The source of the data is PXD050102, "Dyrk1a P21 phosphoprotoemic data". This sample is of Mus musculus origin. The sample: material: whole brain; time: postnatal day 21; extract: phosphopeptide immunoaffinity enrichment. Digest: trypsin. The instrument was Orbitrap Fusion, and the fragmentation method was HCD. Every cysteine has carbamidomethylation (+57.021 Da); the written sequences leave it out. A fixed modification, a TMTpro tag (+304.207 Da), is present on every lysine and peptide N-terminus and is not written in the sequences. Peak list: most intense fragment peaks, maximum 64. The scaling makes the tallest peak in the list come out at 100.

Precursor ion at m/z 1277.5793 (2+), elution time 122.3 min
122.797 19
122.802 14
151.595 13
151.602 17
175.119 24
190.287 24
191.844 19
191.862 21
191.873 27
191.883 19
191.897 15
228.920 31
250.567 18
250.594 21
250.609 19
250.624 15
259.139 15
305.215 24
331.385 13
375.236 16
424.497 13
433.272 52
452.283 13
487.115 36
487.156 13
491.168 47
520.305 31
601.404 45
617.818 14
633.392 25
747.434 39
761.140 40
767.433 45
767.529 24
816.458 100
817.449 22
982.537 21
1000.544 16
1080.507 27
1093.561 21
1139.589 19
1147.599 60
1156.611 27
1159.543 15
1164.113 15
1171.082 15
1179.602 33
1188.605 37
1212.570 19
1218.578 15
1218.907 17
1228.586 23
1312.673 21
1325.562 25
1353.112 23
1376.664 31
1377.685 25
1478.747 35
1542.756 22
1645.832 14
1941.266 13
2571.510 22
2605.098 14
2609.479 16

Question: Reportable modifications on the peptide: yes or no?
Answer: Yes, it has phosphorylation on S5, phosphorylation on S7 and oxidation on M13.

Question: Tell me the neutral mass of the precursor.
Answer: Neutral mass = 2 × (m/z − 1.00728) = 2553.144 Da.

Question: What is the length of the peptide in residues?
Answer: Peptide length = 19 residues.

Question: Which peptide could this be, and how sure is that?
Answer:
- QSLNS[Phospho]PS[Phospho]PGETEM[Oxidation]DLLVTR (99%)

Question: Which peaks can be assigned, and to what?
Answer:
y_1 175.119
y_3 375.236
y_5 601.404
y_9 1093.561
y_12 1376.664
b_1 433.272
b_2 520.305
b_3 633.392
b_4 747.434
y_2-NH3 259.139
y_12-CH4SO 1312.673
y_14-H3PO4 1542.756
b_5-H3PO4 816.458
b_7-H3PO4 1080.507
precursor-H3PO4^2+ 1228.586
intact tag 305.215